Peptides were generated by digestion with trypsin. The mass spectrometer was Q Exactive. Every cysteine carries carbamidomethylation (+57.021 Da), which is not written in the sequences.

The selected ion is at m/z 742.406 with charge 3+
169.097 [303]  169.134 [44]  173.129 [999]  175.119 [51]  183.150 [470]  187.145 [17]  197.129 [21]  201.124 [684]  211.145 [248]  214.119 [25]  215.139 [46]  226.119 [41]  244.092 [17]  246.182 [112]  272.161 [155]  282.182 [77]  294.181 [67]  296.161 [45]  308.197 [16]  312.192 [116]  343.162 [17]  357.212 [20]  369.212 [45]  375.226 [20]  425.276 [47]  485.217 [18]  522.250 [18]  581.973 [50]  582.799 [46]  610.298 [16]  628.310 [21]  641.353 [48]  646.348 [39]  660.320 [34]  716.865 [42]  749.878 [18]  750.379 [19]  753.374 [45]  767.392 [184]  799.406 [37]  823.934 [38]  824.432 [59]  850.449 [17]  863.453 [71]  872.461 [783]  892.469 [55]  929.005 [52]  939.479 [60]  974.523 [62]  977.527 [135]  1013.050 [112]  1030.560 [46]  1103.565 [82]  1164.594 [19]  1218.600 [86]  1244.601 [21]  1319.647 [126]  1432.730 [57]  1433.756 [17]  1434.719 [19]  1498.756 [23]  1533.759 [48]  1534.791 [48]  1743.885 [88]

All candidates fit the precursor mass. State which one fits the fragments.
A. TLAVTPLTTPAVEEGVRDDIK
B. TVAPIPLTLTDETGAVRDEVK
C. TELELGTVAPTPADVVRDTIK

The answer is B. Matching the b and y ions to the spectrum gives 3 for A, 20 for B and 0 for C.

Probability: 99%
Fragment matches:
169.097	int AP
173.129	a2
183.150	int PI-CO
187.145	int LT-CO
197.129	int LT-H2O
201.124	b2
211.145	int PI
215.139	int LT
246.182	y2
272.161	b3
282.182	int API
294.181	int PLT-H2O
308.197	int PIP
312.192	int PLT
357.212	y3-H2O
369.212	b4
375.226	y3
425.276	int IPLT
641.353	int PLTLTD
646.348	y5
660.320	y12²⁺
716.865	y13²⁺
767.392	y14²⁺
823.934	y15²⁺
824.432	y15²⁺ M+1
863.453	y16-H2O²⁺
872.461	y16²⁺
929.005	y17²⁺
974.523	y9
977.527	y18²⁺
1013.050	y19²⁺
1103.565	y10
1218.600	y11
1319.647	y12
1432.730	y13
1533.759	y14